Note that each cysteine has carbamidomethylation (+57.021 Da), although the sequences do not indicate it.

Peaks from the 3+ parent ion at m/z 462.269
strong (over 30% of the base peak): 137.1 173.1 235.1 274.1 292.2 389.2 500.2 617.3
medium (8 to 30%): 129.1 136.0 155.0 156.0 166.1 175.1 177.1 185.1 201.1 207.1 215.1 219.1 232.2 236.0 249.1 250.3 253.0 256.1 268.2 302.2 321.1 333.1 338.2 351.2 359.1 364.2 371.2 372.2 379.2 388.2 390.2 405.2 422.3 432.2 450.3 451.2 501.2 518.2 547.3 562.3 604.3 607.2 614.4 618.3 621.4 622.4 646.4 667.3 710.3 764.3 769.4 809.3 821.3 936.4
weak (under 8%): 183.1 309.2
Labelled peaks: y3 at 389.2; y1-18 at 137.1; y2 at 292.2; y5 at 617.3; y2-18 at 274.1; y4-18 at 500.2; y3-18 at 371.2; b4 at 450.3; y1 at 155.0; y3 isotope at 390.2; b6 at 621.4; y4 at 518.2; b2-18 at 232.2; b3 at 351.2; y5 isotope at 618.3; b10^2+ or b5-17 at 547.3; a4 at 422.3; y7 at 821.3; y6 at 764.3; y5^2+ at 309.2
Possible sequences: {"K[Label:13C(6)15N(2)]LTVNGFVEPHK[Label:13C(6)15N(2)]": 0.99}
PTMs: a heavy SILAC label on K1 and a heavy SILAC label on K12; Calculated monoisotopic mass: 1383.7845 Da; Bonds covered: 9 of 11; Protein's organism: Homo sapiens; Neutral mass: 1383.785 Da; Order not fixed by the main ion series: K1-T3

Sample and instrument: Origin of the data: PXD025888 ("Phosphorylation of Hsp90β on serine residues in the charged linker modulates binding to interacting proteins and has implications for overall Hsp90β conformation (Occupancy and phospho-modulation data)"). The sample was taken from Homo sapiens. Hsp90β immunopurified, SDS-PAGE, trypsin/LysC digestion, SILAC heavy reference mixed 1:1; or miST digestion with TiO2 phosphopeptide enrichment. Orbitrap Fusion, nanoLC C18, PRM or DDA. What were the spectra measured on? Orbitrap Fusion. Expect fragment mass errors of up to 0.5 m/z.